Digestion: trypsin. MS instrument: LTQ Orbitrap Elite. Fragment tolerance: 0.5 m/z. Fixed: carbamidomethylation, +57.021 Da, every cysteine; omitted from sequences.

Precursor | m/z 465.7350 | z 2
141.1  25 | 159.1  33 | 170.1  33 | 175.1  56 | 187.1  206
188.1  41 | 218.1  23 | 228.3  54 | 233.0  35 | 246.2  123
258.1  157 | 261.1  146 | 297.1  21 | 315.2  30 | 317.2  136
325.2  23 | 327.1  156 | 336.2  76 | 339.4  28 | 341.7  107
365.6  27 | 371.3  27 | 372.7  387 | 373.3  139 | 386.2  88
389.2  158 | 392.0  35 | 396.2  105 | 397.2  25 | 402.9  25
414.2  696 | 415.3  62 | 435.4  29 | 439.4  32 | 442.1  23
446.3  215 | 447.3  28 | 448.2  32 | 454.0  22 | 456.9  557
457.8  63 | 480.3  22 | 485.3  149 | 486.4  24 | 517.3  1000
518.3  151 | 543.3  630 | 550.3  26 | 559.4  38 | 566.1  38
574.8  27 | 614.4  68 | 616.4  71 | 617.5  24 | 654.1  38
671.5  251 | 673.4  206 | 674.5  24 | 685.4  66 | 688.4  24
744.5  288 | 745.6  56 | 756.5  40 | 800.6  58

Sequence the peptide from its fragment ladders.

Precursor m/z = 465.7350, charge = 2+, neutral mass = 929.455 Da.

Reading the y ions from the C-terminus, with water plus a proton (19.018) as the start:
y1 175.1: +156.1 = R
y2 246.2: +71.1 = A
y3 317.2: +71.0 = A
y4 446.3: +129.1 = E
y5 517.3: +71.0 = A
y6 616.4: +99.1 = V
y7 673.4: +57.0 = G
y8 744.5: +71.1 = A
End of the y ladder to MH+: 186.0 = perhaps W, or A + D, or E + G, or S + V (order unknown)

b ions: N-terminus first, starting mass one proton (1.007):
b(n) 187.1: +186.1 = perhaps W, or A + D, or E + G, or S + V (order unknown)
b(n) 258.1: +71.0 = A
b(n) 315.2: +57.1 = G
b(n) 414.2: +99.0 = V
b(n) 485.3: +71.1 = A
b(n) 614.4: +129.1 = E
b(n) 685.4: +71.0 = A
b(n) 756.5: +71.1 = A
From the last b ion up to MH+ less water: 156.0 = R

From these steps alone: [186.1]AGVAEAAR.

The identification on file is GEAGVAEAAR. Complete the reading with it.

GE accounts for the 186.1 gap (calc. 186.064).
Peptide mass: 929.457 Da (calculated).

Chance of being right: 99%
Assignments: 159.1 is a2, 175.1 is y1, 187.1 is b2, 228.3 is y2-H2O, 246.2 is y2, 258.1 is b3, 297.1 is b4-H2O, 315.2 is b4, 317.2 is y3, 372.7 is y8^2+, 386.2 is a5, 396.2 is b5-H2O, 397.2 is b5-H2O 13C, 414.2 is b5, 415.3 is b5 13C, 446.3 is y4, 447.3 is y4 13C, 456.9 is precursor-H2O^2+, 485.3 is b6, 486.4 is b6 13C, 517.3 is y5, 518.3 is y5 13C, 614.4 is b7, 616.4 is y6, 617.5 is y6 13C, 673.4 is y7, 674.5 is y7 13C, 685.4 is b8, 744.5 is y8, 745.6 is y8 13C, 756.5 is b9